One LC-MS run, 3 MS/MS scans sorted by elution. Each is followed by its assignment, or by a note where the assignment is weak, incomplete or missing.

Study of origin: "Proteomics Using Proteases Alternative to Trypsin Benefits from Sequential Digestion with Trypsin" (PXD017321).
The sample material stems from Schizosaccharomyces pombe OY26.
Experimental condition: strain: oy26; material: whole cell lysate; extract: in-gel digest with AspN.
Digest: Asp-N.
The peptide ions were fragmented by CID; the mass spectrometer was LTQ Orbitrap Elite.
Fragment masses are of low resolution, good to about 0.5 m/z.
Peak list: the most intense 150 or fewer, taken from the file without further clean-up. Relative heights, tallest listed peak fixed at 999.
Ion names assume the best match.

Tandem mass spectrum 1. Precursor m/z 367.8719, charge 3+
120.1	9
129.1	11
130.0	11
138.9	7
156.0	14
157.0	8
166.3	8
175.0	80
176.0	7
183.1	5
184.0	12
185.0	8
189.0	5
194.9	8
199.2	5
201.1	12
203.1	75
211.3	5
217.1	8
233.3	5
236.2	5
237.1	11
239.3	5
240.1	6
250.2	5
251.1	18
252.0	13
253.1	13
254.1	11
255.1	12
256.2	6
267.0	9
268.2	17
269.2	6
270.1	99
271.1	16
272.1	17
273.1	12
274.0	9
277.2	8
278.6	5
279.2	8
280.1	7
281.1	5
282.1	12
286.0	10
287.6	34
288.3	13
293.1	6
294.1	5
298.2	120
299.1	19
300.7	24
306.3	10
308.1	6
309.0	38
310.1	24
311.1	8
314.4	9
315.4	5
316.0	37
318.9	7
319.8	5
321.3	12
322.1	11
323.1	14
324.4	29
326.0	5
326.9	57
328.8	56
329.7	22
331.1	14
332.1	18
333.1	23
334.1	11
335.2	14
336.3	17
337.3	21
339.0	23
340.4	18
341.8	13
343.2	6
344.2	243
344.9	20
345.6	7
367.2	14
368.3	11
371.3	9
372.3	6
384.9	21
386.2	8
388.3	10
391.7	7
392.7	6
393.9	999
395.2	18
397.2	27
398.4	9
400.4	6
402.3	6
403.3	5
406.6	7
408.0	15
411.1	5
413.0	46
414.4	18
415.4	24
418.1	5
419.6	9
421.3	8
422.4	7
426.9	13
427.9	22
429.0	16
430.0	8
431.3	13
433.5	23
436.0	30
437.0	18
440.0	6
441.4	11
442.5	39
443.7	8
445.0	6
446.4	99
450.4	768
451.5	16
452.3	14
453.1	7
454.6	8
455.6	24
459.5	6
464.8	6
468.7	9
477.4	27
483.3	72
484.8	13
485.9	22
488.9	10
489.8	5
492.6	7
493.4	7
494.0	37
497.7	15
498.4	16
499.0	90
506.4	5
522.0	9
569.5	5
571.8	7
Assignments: 344.2 [y6 2+], 393.9 [y7 2+ +V], 450.4 [y8 2+ +I], 494.0 [y9 2+ +S], 203.1 [b2 +DS], 415.4 [b4 +IV], 270.1 [y2-H2O], 483.3 [y4-H2O], 298.2 [b3-H2O], 175.0 [a2]
Candidates, best first:
1. DSIVGERGRL | 0.95
Modified residues: none
Calculated mass: 1100.5938 Da
Intensity explained: 56%

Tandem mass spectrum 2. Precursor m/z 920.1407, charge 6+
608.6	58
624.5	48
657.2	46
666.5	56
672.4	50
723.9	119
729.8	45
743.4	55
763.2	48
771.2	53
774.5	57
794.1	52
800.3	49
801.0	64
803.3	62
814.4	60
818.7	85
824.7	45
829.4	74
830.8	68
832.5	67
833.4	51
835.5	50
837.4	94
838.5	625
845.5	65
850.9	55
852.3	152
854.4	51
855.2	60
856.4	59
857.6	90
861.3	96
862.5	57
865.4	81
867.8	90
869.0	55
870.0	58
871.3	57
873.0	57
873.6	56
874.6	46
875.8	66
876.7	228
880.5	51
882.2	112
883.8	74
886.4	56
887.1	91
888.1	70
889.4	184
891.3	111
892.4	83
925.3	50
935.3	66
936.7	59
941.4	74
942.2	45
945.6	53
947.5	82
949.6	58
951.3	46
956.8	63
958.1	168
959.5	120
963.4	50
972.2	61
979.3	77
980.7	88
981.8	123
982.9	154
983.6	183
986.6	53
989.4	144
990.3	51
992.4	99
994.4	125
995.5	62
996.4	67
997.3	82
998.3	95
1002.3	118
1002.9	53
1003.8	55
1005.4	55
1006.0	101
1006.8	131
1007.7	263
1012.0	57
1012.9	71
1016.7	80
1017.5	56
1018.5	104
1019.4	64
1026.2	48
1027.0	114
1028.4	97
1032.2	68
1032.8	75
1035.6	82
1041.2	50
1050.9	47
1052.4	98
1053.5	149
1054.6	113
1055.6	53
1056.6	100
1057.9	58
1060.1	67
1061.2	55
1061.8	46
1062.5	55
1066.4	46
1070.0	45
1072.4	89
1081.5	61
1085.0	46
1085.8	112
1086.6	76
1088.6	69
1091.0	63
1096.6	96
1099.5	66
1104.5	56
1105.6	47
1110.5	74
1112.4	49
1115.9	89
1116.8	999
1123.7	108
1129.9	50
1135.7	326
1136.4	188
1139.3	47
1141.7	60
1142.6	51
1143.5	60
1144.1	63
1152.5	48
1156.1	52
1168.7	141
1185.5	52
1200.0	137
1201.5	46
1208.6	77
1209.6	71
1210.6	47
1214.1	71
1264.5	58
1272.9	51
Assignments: nothing assigned
Candidates, best first: no confident match

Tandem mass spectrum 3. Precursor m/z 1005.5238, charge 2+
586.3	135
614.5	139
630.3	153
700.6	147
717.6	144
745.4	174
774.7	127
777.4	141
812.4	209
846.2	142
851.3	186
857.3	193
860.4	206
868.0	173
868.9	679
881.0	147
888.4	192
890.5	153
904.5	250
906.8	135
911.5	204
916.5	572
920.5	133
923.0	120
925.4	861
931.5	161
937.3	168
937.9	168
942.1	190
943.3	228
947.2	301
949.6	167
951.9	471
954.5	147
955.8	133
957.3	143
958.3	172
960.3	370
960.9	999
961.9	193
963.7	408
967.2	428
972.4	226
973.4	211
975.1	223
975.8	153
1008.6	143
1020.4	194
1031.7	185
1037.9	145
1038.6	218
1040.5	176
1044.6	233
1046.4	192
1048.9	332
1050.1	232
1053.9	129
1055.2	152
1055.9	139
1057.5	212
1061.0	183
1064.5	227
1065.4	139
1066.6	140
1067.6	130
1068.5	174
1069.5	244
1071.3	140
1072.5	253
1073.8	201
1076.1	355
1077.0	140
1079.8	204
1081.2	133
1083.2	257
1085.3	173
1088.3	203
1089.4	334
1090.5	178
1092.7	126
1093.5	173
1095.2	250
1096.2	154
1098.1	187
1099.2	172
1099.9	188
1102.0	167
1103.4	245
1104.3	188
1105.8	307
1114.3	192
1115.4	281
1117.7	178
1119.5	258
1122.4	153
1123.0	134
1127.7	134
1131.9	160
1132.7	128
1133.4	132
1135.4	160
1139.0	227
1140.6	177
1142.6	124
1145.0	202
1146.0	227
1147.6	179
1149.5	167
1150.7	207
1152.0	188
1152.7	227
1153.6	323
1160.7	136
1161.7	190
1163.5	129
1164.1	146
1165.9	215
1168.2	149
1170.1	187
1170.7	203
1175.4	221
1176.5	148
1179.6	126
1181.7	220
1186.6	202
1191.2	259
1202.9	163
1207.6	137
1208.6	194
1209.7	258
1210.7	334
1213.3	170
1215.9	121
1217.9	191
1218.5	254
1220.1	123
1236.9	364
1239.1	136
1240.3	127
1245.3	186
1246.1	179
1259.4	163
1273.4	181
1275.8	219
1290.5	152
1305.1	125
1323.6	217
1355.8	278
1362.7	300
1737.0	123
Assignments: 937.3 [y8], 1275.8 [y11 +PQL], 1362.7 [y12 +S], 960.3 [b9], 868.9 [b15 2+], 925.4 [b16 2+ +I], 960.9 [b17 2+ +A], 1218.5 [b11-H2O]
Candidates, best first:
1. DGFLSQSPQLYKQMLIAA | 0.30